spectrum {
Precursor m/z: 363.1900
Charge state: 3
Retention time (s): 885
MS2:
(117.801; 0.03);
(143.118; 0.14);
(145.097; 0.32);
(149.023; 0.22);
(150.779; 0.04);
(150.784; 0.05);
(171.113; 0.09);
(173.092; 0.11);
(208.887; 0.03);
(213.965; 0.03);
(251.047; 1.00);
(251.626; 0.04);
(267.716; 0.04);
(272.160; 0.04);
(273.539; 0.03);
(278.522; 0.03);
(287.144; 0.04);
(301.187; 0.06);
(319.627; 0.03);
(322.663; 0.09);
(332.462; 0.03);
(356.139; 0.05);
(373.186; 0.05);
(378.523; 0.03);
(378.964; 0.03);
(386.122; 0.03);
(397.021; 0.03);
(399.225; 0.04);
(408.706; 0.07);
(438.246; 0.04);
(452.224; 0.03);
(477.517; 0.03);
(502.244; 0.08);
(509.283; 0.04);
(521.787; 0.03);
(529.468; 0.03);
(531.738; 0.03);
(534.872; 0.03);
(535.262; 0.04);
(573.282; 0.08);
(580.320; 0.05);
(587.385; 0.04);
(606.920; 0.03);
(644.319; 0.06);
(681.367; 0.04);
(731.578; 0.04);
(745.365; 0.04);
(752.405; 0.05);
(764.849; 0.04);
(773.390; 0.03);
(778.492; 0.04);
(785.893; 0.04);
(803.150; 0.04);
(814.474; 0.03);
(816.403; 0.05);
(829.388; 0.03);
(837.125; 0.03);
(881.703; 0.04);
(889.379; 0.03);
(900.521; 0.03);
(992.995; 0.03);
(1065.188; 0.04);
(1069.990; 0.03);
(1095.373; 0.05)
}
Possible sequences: {"TAVATAAHM(ox)AK": 0.99}
Mods: oxidation on M9; Monoisotopic mass: 1086.5492 Da; Precursor mass error: -0.9 ppm; Matched intensity: 33%; Bonds covered: 6 of 10; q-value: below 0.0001; Species: Chlamydomonas reinhardtii; Order not fixed by the main ion series: T1-A2, H8-K11
Fragment ions:
mz,ion
145.097,a2+
173.092,b2+
251.626,y4++
272.160,b3+
287.144,y5++
301.187,y3-CH4SO+
322.663,y6++
356.139,internal-AHM(ox)
373.186,y7++
408.706,y8++
438.246,y4-CH4SO+
502.244,y4+
509.283,y5-CH4SO+
573.282,y5+
580.320,y6-CH4SO+
644.319,y6+
681.367,y7-CH4SO+
745.365,y7+
752.405,y8-CH4SO+
816.403,y8+

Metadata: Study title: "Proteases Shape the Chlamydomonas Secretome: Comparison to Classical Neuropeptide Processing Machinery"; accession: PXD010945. Species sampled: Chlamydomonas reinhardtii. Experimental condition: material: soluble secretome of mating gametes; extract: SDS-PAGE gel slice, tryptic digest. Proteins were subjected to digestion with trypsin. Instrument | Orbitrap Fusion.